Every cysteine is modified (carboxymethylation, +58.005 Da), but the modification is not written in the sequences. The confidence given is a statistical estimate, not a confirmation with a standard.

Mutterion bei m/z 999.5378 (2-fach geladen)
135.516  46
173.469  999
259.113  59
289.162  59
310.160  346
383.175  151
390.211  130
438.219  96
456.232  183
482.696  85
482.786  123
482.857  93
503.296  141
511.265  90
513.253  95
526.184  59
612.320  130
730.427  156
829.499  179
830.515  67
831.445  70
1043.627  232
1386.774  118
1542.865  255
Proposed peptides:
1. TK[Biotin]GVDEVTIVNILTNR, probable
Modified residues: biotinylation on K2
Monoisotopic mass: 1997.0616 Da
Precursor error: -0.3 ppm
Protein match: Annexin A2 (ANXA2, P07355)
Location: 48-63
Residues the ladder does not order: T1-K2, D5-V7, T8-I9, N11-I12, N15-R16
Fragment assignments: 289.162 [y2], 390.211 [y3], 503.296 [y4], 730.427 [y6], 829.499 [y7], 1043.627 [y9], 1386.774 [y12], 1542.865 [y14], 456.232 [b2], 513.253 [b3], 612.320 [b4], 438.219 [b2-H2O]

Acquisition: The analysed material came from Homo sapiens. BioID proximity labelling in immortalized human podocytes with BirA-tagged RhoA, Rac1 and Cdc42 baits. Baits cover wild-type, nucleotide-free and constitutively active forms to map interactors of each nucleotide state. Experimental condition: material: immortalized podocytes, streptavidin pulldown; treatment: BioID bait Rac1; genotype: wild type. Enzymatic digestion was performed using trypsin. Acquisition was done on Orbitrap Fusion.